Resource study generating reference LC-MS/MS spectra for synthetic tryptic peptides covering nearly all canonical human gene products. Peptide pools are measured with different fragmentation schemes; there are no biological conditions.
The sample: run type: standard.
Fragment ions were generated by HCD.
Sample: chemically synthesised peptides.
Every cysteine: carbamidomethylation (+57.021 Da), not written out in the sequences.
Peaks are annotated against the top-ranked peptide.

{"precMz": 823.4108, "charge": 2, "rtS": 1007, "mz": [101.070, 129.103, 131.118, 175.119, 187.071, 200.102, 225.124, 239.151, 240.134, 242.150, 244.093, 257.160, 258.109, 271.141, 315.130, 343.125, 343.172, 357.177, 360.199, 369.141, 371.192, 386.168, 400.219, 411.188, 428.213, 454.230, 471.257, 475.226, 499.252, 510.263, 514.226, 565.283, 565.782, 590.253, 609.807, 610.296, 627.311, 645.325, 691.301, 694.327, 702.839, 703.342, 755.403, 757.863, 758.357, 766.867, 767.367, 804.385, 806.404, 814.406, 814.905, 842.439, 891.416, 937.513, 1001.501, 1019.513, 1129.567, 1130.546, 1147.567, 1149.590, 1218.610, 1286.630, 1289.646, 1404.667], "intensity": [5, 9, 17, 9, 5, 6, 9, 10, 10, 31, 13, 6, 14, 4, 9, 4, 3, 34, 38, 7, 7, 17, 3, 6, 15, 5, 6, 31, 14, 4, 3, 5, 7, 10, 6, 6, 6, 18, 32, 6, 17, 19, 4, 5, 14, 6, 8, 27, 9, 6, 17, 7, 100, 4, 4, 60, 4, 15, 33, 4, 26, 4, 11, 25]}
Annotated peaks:
- 175.12: y1 +R
- 360.20: y3 +NA
- 475.23: y4 +D
- 590.25: y5 +D
- 691.30: y6 +T
- 804.39: y7 +I
- 891.42: y8 +S
- 1019.51: y9 +K
- 510.26: y9(2+)
- 1147.57: y10 +Q
- 1218.61: y11 +A
- 609.81: y11(2+)
- 1289.65: y12 +A
- 645.33: y12(2+)
- 1404.67: y13 +D
- 702.84: y13(2+)
- 766.87: y14(2+) +Q
- 242.15: b2 +LQ
- 357.18: b3 +D
- 428.21: b4 +A
- 499.25: b5 +A
- 627.31: b6 +Q
- 755.40: b7 +K
- 842.44: b8 +S
- 1286.63: b12
- 343.17: y3-17
- 1001.50: y9-18
- 1129.57: y10-18
- 1130.55: y10-17
- 565.28: y10-18(2+)
- 565.78: y10-17(2+)
- 694.33: y13-17(2+)
- 757.86: y14-18(2+)
- 758.36: y14-17(2+)
- 225.12: b2-17
- 411.19: b4-17
- 937.51: b9-18
- 400.22: a4
- 471.26: a5
- 814.41: parent-18(2+)
- 814.91: parent-17(2+)
- 187.07: internal DA
- 200.10: internal AQ
- 244.09: internal QD
- 257.16: internal QK
- 258.11: internal DAA
- 271.14: internal AAQ
- 315.13: internal QDA
- 386.17: internal QDAA
- 101.07: immonium Q
- 703.34: y13(2+)+i
- 767.37: y14(2+)+i
What it could be: {"LQDAAQKSITDDNAR": "99%"}
Chemical formula: C66H112N22O27; Monoisotopic mass: 1644.8067 Da; Matched intensity: 90%; Order not shown by the fragments: N13-A14